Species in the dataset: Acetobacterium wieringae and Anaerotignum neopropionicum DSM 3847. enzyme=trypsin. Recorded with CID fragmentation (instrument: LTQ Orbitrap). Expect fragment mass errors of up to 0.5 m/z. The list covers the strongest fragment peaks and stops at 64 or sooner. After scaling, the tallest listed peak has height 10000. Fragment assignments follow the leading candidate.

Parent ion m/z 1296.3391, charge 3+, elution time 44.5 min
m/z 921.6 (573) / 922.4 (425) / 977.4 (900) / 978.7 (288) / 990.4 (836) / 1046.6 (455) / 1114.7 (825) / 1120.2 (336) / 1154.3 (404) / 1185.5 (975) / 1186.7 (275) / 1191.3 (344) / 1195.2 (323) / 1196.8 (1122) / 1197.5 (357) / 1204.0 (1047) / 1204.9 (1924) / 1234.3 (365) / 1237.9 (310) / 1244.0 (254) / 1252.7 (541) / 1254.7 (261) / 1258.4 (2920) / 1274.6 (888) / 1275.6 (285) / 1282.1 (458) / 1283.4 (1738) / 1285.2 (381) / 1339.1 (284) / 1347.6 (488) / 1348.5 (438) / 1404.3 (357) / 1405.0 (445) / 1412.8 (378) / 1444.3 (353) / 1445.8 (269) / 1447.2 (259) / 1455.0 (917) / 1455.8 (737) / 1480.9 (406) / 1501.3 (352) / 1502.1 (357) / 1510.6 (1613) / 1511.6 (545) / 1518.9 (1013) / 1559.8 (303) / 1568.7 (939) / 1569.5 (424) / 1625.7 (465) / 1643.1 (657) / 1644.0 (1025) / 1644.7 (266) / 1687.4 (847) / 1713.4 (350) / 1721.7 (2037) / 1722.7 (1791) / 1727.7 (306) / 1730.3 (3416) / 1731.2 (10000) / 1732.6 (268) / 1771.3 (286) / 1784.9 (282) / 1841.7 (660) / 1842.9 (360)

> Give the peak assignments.
y9 977.4
y10 1114.7
y11 1185.5
y13 1412.8
y16 1727.7
y17 1784.9
y18++ 921.6
y19++ 990.4
y20++ 1046.6
y23++ 1204.0
y24++ 1254.7
y25++ 1283.4
y26++ 1347.6
y27++ 1404.3
y28++ 1455.0
y29++ 1518.9
y30++ 1568.7
y33++ 1730.3
y34+++ 1196.8
y36+++ 1258.4
b14 1480.9
b35+++ 1204.9
y25-NH3++ or y25-H2O++ 1274.6
y11 isotope 1186.7

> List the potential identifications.
1. DALKPNLVQTLEGTPAFIHGGPFANIAHGC[Carbamidomethyl]NSVIATR (prob. 0.99)

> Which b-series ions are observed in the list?
b14 and b35.

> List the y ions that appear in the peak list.
y9, y10, y11, y13, y16, y17, y18, y19, y20, y23, y24, y25, y26, y27, y28, y29, y30, y33, y34 and y36.